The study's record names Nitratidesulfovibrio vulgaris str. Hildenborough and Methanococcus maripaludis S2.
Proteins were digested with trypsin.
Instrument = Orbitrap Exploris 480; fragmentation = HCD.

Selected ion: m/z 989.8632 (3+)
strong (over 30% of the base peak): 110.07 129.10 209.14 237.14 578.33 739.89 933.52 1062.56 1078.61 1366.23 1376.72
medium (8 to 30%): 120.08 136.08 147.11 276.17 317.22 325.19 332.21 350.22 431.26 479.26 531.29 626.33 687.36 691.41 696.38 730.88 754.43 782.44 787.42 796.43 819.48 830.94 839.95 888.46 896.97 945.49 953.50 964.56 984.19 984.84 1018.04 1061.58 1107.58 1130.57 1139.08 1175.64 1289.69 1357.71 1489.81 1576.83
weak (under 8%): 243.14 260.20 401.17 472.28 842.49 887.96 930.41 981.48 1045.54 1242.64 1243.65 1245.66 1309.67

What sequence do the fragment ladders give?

The precursor is at m/z 989.8632, its charge is 3+, and its neutral mass is 2966.568 Da.

y series, read from the C-terminus, beginning at water plus a proton (19.018):
y1 147.11: +128.09 = K
y2 260.20: +113.09 = L/I
y3 317.22: +57.02 = G
y4 431.26: +114.04 = N
y5 578.33: +147.07 = F
y6 691.41: +113.08 = L/I
y7 819.48: +128.07 = Q
y8 933.52: +114.04 = N
y9 1062.56: +129.04 = E
y11 1289.69: +227.13 = possibly A + R, or L/I + N, or Q + V
y12 1376.72: +87.03 = S
y13 1489.81: +113.09 = L/I
y14 1576.83: +87.02 = S
Gap between the last y ion and the whole peptide (MH+): 1390.75 = residues not identified by this step

Here is the b series, read from the N-terminus and starting from a proton (1.007):
b2 237.14: +236.13 = possibly H + V
b3 350.22: +113.08 = L/I
b4 479.26: +129.04 = E
b5 626.33: +147.07 = F
b6 754.43: +128.10 = K
b8 964.56: +210.13 = possibly L/I + P
b9 1078.61: +114.05 = N

b 1078.61 plus y 1576.83 differs from the neutral mass plus two protons by 313.14 = residues not identified by this step

These steps get as far as <236.13>LEFK<210.13>N<313.14>SLS<227.13>ENQLFNGLK, leaving the gaps open. I and L are not distinguished.

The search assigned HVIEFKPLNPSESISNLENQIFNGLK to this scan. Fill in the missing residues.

The gap of 236.13 is HV, calculated 236.127.
The gap of 210.13 is PL, calculated 210.137.
The gap of 313.14 is PSE, calculated 313.127.
The gap of 227.13 is NL, calculated 227.127.
Peptide mass: 2966.550 Da (calculated).

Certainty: 99%
Peak assignments: 110.07 is immonium H, 120.08 is immonium F, 129.10 is y1-H2O, 147.11 is y1, 209.14 is a2, 237.14 is b2, 243.14 is internal-IE, 260.20 is y2, 276.17 is internal-FK, 317.22 is y3, 325.19 is internal-PLN, 332.21 is b3-H2O, 350.22 is b3, 401.17 is internal-PSES, 431.26 is y4, 479.26 is b4, 531.29 is b9-NH3++, 578.33 is y5, 626.33 is b5, 687.36 is b12-H2O++, 691.41 is y6, 696.38 is b12++, 730.88 is b13-H2O++, 739.89 is b13++, 754.43 is b6, 787.42 is b14-H2O++, 796.43 is b14++, 819.48 is y7, 830.94 is b15-H2O++, 839.95 is b15++, 887.96 is b16-H2O++, 888.46 is b16-NH3++, 896.97 is b16++, 933.52 is y8, 945.49 is y17++, 953.50 is b17++, 964.56 is b8, 984.19 is prec-NH3+++, 1018.04 is b18++, 1045.54 is y9-NH3, 1061.58 is b9-NH3, 1062.56 is y9, 1078.61 is b9, 1107.58 is y20++, 1130.57 is b20-NH3++, 1139.08 is b20++, 1245.66 is b11-NH3, 1289.69 is y11, 1309.67 is y23++, 1357.71 is y24-NH3++, 1366.23 is y24++, 1376.72 is y12, 1489.81 is y13, 1576.83 is y14